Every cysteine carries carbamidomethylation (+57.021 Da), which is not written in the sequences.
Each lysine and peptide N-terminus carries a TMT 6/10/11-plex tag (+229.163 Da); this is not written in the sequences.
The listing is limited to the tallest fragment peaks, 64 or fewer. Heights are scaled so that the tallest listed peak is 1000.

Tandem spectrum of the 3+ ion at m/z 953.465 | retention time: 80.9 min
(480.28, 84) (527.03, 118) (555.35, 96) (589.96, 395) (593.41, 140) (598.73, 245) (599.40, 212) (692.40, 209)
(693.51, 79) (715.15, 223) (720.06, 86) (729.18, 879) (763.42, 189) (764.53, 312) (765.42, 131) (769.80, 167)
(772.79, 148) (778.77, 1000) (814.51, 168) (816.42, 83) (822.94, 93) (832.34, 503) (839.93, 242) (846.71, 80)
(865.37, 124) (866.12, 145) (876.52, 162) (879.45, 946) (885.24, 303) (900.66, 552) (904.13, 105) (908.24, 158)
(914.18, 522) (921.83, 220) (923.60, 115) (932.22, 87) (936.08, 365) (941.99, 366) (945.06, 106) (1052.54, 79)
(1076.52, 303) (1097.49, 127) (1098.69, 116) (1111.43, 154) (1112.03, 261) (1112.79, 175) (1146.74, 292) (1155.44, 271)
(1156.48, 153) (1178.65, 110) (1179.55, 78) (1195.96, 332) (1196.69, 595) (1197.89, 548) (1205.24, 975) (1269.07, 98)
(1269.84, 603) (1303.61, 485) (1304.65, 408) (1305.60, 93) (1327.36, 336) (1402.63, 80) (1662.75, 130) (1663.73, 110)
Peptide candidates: {"HIIVACEGSPYVPVHFDASVEDST": 0.99}
Intensity explained: 50%
Source protein: Ribonuclease pancreatic (RNASE1, P07998)
Measured neutral mass: 2857.373 Da
Annotation:
(480.28, 84) [b_2] (527.03, 118) [b_7++] (555.35, 96) [b_8++] (589.96, 395) [?] (593.41, 140) [b_3] (598.73, 245) [b_9++] (599.40, 212) [?] (692.40, 209) [b_4]
(693.51, 79) [b_4 M+1] (715.15, 223) [?] (720.06, 86) [?] (729.18, 879) [b_11++] (763.42, 189) [b_5] (764.53, 312) [?] (765.42, 131) [?] (769.80, 167) [?]
(772.79, 148) [?] (778.77, 1000) [b_12++] (814.51, 168) [?] (816.42, 83) [?] (822.94, 93) [?] (832.34, 503) [y_15++] (839.93, 242) [?] (846.71, 80) [b_21+++]
(865.37, 124) [?] (866.12, 145) [?] (876.52, 162) [b_14++] (879.45, 946) [?] (885.24, 303) [?] (900.66, 552) [?] (904.13, 105) [y_17++] (908.24, 158) [?]
(914.18, 522) [b_23+++] (921.83, 220) [?] (923.60, 115) [b_6] (932.22, 87) [?] (936.08, 365) [b_15-H2O++] (941.99, 366) [?] (945.06, 106) [b_15++] (1052.54, 79) [b_7]
(1076.52, 303) [b_17++] (1097.49, 127) [?] (1098.69, 116) [?] (1111.43, 154) [?] (1112.03, 261) [b_18++] (1112.79, 175) [?] (1146.74, 292) [?] (1155.44, 271) [b_19++]
(1156.48, 153) [?] (1178.65, 110) [b_9-H2O] (1179.55, 78) [b_9-H2O M+1] (1195.96, 332) [?] (1196.69, 595) [b_9] (1197.89, 548) [b_9 M+1] (1205.24, 975) [?] (1269.07, 98) [b_21++]
(1269.84, 603) [?] (1303.61, 485) [y_12] (1304.65, 408) [y_12 M+1] (1305.60, 93) [?] (1327.36, 336) [?] (1402.63, 80) [y_13] (1662.75, 130) [y_15] (1663.73, 110) [y_15 M+1]

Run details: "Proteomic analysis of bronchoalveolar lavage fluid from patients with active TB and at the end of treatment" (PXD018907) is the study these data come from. Organism of origin: Homo sapiens. Experimental condition: material: bronchoalveolar lavage fluid supernatant; mixed groups: active TB pretreatment and end of treatment in one TMT set; extract: albumin and IgG depleted, C18 StageTip fractionated peptides; fraction: fraction 3. The protease used was trypsin. Instrument: Orbitrap Fusion Lumos; fragmentation: CID. Fragment masses are of low resolution, good to about 0.5 m/z.